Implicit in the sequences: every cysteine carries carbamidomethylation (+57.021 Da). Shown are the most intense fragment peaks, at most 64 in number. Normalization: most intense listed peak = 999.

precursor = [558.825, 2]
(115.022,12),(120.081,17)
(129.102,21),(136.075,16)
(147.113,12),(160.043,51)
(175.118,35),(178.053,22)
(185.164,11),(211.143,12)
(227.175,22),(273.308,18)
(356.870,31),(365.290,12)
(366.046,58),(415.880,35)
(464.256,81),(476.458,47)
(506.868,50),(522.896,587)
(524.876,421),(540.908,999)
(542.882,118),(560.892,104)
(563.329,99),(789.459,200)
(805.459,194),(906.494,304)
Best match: LPTELVAAFR, probability 99%
Chemical formula: C52H85N13O14 | Theoretical neutral mass: 1115.6339 Da | Intensity explained: 21% | Bond coverage: 5 of 9 | From protein: Hflx-type G domain-containing protein (CHLRE_16g665650v5, A0A2K3CTV7) | Protein positions: 353-362 | Order not fixed by the main ion series: L1-P2, E4-L5, A7-F9
Peak assignments: 906.494 y8; 805.459 y7; 563.329 y5; 464.256 y4; 175.118 y1; 120.081 Imm-F; 211.143 b2

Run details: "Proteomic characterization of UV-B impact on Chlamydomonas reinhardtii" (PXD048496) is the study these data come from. Organism: Chlamydomonas reinhardtii. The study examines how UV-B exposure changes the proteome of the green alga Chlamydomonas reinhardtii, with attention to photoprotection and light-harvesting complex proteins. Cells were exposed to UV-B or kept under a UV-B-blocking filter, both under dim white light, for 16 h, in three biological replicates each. Sample conditions: material: cells, membrane-enriched pellet; treatment: UV-B; time: 16 h; medium: High Salt Medium. Proteins were proteolysed with trypsin. Run on Q Exactive HF.